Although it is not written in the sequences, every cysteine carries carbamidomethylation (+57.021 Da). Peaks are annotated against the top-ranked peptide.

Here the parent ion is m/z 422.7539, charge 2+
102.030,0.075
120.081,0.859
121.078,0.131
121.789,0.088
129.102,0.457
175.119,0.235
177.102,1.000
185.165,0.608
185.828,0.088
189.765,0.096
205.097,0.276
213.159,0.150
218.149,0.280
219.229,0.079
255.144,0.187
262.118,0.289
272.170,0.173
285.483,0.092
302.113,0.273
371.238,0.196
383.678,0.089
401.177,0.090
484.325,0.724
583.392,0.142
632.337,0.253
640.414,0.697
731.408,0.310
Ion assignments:
* 175.119 = y1
* 272.170 = y2
* 371.238 = y3
* 484.325 = y4
* 583.392 = y5
* 640.414 = y6
* 205.097 = b2
* 262.118 = b3
* 255.144 = y2-NH3
* 177.102 = a2
* 185.165 = int. VL-CO
* 213.159 = int. VL
* 120.081 = immonium F
Suggested sequence: GFGVLVPR
Confidence: confident
Molecular formula: C40H65N11O9
Calculated monoisotopic mass: 843.4967 Da
Share of listed intensity explained: 70%
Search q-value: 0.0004
Protein match: Protoporphyrinogen oxidase (LOC112292160, A0A2K1L6T5)
Protein's organism: Physcomitrium patens
Precursor neutral mass: 843.493 Da
Order not shown by the fragments: G1-F2

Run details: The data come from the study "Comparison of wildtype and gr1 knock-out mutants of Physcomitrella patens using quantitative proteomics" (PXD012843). Material from Physcomitrium patens was analysed. Peptides were generated by digestion with trypsin. Instrument: Q Exactive (fragmentation by HCD).